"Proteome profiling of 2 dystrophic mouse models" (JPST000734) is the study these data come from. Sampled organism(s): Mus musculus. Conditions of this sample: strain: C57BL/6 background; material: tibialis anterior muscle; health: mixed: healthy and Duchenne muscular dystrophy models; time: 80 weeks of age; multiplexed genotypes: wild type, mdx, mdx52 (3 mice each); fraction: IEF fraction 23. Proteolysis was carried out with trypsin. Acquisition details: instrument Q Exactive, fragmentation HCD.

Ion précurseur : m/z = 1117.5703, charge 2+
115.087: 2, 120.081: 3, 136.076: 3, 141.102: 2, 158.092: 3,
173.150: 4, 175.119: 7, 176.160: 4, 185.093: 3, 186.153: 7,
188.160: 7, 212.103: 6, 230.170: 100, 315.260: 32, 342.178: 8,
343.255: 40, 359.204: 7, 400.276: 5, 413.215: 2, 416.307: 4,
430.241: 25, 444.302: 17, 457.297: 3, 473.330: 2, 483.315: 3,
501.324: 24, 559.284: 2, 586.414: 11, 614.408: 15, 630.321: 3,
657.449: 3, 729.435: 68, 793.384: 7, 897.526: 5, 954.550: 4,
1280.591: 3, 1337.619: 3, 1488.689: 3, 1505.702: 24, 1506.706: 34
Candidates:
1) [TMT6plex]-ITGLDPAGPNFEYAEAPSR [high, 99%]
Chemical formula: C97[13C]4H153N24[15N]O32
Theoretical neutral mass: 2233.1218 Da
Mass error: +1.9 ppm
Share of listed intensity explained: 92%
Backbone bonds with an ion: 13 of 18
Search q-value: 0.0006
Protein match: Lipoprotein lipase (Lpl, P11152)
Location: 179-197
Matched peaks:
115.087: 2 unassigned, 120.081: 3 imm. F, 136.076: 3 imm. Y, 141.102: 2 unassigned, 158.092: 3 y1-NH3,
173.150: 4 unassigned, 175.119: 7 y1, 176.160: 4 unassigned, 185.093: 3 internal PS, 186.153: 7 unassigned,
188.160: 7 unassigned, 212.103: 6 internal PN, 230.170: 100 intact tag, 315.260: 32 a1, 342.178: 8 y3-NH3,
343.255: 40 b1, 359.204: 7 y3, 400.276: 5 unassigned, 413.215: 2 y4-NH3, 416.307: 4 a2,
430.241: 25 y4, 444.302: 17 b2, 457.297: 3 unassigned, 473.330: 2 a3, 483.315: 3 b3-H2O,
501.324: 24 b3, 559.284: 2 y5, 586.414: 11 a4, 614.408: 15 b4, 630.321: 3 y6,
657.449: 3 unassigned, 729.435: 68 b5, 793.384: 7 y7, 897.526: 5 b7, 954.550: 4 b8,
1280.591: 3 y11, 1337.619: 3 y12, 1488.689: 3 y14-NH3, 1505.702: 24 y14, 1506.706: 34 y14 iso1